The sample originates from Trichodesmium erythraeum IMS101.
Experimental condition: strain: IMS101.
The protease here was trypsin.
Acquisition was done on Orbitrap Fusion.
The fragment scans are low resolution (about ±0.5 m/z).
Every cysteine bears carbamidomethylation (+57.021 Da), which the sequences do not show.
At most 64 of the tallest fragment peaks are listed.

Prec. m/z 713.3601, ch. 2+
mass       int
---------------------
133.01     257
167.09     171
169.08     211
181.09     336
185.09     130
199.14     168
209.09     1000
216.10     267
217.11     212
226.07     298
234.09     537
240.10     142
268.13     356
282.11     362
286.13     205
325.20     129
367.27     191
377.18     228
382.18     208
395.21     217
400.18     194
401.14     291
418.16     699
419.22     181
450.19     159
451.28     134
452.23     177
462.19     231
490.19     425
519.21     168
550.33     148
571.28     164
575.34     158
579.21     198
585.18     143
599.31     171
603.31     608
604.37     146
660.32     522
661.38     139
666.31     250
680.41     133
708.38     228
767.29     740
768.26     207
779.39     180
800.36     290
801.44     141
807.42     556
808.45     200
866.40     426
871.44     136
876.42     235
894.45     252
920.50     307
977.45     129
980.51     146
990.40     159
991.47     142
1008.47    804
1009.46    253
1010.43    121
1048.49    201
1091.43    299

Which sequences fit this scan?
HAPAILGFSNPSTN
Confidence: almost certain, 99%

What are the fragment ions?
133.01 (y1), 181.09 (a2), 209.09 (b2), 216.10 (y2-H2O), 234.09 (y2), 377.18 (b4), 400.18 (y4-H2O), 401.14 (y4-NH3), 418.16 (y4), 419.22 (y4+i), 462.19 (a5), 490.19 (b5), 575.34 (a6), 603.31 (b6), 604.37 (b6+i), 660.32 (b7), 661.38 (b7+i), 779.39 (a8), 807.42 (b8), 808.45 (b8+i), 876.42 (b9-H2O), 894.45 (b9), 980.51 (a10), 990.40 (b10-H2O), 1008.47 (b10), 1009.46 (b10+i)

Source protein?
Glutamine synthetase (Tery_3834, Q10XZ7), residues 307 to 320 (other genes whose proteins hold it: 1).